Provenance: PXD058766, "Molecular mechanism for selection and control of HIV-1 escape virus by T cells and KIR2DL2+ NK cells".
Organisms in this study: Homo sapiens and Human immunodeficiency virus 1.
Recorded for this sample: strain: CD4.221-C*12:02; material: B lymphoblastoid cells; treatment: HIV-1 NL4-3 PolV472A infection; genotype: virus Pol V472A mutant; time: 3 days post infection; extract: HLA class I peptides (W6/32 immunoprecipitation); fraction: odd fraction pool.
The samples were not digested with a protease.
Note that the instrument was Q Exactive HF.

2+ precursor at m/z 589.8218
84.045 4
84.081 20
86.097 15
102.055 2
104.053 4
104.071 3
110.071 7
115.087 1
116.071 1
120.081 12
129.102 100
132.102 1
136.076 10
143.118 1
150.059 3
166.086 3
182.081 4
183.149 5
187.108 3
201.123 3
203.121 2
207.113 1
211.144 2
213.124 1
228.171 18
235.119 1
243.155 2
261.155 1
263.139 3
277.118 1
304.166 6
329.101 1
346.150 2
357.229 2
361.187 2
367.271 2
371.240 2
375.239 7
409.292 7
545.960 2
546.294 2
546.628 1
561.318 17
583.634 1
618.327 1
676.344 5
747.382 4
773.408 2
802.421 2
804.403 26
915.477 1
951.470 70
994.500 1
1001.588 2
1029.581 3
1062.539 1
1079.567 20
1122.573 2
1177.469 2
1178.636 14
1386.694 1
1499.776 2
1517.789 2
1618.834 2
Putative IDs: {"VKFGADARALM": 0.99}
PTMs: none | Precursor error: +1.1 ppm | Residues the ladder does not order: A7-A9
Matched peaks:
* 84.081 = immonium K-NH3
* 86.097 = immonium L/I
* 104.053 = immonium M
* 120.081 = immonium F
* 150.059 = y1+
* 211.144 = b2-NH3+
* 228.171 = b2+
* 263.139 = y2+
* 357.229 = b3-H2O+
* 375.239 = b3+
* 561.318 = y5+
* 618.327 = b6+
* 676.344 = y6+
* 747.382 = y7+
* 804.403 = y8+
* 951.470 = y9+
* 1001.588 = a10+
* 1029.581 = b10+
* 1062.539 = y10-NH3+
* 1079.567 = y10+
* 1178.636 = precursor+